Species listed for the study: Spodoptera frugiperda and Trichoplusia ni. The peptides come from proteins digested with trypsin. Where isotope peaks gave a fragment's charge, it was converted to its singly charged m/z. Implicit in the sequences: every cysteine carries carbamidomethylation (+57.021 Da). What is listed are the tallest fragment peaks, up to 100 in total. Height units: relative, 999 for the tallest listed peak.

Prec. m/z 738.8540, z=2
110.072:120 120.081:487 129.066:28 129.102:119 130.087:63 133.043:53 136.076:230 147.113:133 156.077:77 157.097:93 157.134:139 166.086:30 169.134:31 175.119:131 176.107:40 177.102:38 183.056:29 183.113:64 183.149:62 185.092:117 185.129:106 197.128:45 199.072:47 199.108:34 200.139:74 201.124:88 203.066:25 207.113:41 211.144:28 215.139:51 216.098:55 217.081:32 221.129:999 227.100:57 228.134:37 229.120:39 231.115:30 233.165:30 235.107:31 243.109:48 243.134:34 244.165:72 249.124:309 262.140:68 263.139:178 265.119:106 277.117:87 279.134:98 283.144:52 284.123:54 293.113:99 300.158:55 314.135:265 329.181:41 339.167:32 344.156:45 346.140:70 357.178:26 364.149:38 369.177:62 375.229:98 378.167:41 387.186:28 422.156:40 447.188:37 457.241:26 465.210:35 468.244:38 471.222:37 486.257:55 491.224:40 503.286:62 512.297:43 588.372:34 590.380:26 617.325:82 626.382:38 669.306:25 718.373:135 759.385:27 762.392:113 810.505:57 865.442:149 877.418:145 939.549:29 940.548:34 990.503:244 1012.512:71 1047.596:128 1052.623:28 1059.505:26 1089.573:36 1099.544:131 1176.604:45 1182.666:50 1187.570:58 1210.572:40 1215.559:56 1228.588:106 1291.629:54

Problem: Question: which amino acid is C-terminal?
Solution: Lysine, symbol K.

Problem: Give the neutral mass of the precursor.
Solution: Neutral mass = 2 × (m/z − 1.00728) = 1475.693 Da.

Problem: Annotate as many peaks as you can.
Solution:
120.081: imm. F
129.102: y1-H2O+
130.087: y1-NH3+
147.113: y1+
221.129: a2+
231.115: b2-H2O+
249.124: b2+
262.140: y2+
344.156: TNQ internal
346.140: FES-H2O internal
357.178: QLD internal
364.149: FES internal
378.167: b3+
447.188: b4-H2O+
457.241: TNQL internal
471.222: NQLD internal
486.257: y4-NH3+
491.224: FTNQ internal
503.286: y4+
617.325: y5+
718.373: y6+
865.442: y7+
1012.512: y8+
1099.544: y9+
1210.572: y10-H2O+
1228.588: y10+

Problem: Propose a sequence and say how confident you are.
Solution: TFESFFTNQLDK
Conf.: 99%
Not ruled out: none

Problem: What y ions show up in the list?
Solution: y1, y2, y4, y5, y6, y7, y8, y9 and y10.